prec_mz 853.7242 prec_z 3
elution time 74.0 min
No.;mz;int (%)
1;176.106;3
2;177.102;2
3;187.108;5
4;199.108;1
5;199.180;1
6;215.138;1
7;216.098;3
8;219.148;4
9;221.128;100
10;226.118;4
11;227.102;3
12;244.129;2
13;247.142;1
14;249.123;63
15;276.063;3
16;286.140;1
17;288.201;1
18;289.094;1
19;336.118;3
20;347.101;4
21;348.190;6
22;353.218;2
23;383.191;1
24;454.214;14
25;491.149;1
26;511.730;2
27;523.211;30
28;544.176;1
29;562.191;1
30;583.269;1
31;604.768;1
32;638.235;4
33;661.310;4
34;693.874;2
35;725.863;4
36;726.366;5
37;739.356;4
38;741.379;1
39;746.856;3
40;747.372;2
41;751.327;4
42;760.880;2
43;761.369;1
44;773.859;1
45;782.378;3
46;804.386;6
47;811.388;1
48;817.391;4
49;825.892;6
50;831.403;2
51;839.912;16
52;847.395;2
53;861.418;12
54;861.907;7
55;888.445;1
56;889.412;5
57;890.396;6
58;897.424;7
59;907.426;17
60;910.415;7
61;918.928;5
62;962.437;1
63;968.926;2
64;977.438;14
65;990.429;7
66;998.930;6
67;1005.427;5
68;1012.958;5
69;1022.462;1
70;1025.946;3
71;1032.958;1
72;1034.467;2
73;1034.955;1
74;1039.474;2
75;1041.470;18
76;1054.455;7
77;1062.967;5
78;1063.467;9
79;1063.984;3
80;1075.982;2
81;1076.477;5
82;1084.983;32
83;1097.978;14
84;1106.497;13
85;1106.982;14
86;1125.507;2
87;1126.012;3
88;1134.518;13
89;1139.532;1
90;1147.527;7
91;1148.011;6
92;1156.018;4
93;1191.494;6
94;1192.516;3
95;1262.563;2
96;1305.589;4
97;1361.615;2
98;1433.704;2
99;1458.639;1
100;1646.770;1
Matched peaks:
  187.108 int. VS
  216.098 int. SGA
  219.148 int. FV-CO
  221.128 a2
  226.118 int. VSG-H2O
  244.129 int. VSG
  247.142 int. FV
  249.123 b2
  276.063 int. C(cam)D
  289.094 int. GAC(cam)
  347.101 int. AC(cam)D
  348.190 b3
  454.214 y7(2+)
  511.730 y8(2+)
  523.211 y4
  604.768 y9(2+)
  638.235 y5
  661.310 y10(2+)
  746.856 y11(2+)
  773.859 y12-NH3(2+)
  782.378 y12(2+)
  817.391 y13-NH3(2+)
  825.892 y13(2+)
  861.418 y14(2+)
  889.412 y7-H2O
  890.396 y7-NH3
  907.426 y7
  910.415 y15-NH3(2+)
  918.928 y15(2+)
  990.429 y16-NH3(2+)
  998.930 y16(2+)
  1005.427 y8-NH3
  1022.462 y8
  1025.946 y17-NH3(2+)
  1034.467 y17(2+)
  1054.455 y18-NH3(2+)
  1062.967 y18(2+)
  1063.467 y18(2+) iso1
  1097.978 y19-NH3(2+)
  1106.497 y19(2+)
  1147.527 y20-NH3(2+)
  1156.018 y20(2+)
  1191.494 y9-NH3
Potential peptides: {"TFVSGAC(cam)DASAK(carb)LWDIRDGMC(cam)R": "medium"}
Precursor neutral mass: 2558.151 Da

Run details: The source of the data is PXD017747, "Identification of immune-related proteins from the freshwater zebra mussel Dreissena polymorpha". The biological material was derived from Dreissena polymorpha. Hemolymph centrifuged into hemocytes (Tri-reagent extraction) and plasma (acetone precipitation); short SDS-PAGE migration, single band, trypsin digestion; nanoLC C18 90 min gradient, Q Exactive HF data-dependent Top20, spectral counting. Protease: trypsin. The data come from Q Exactive HF.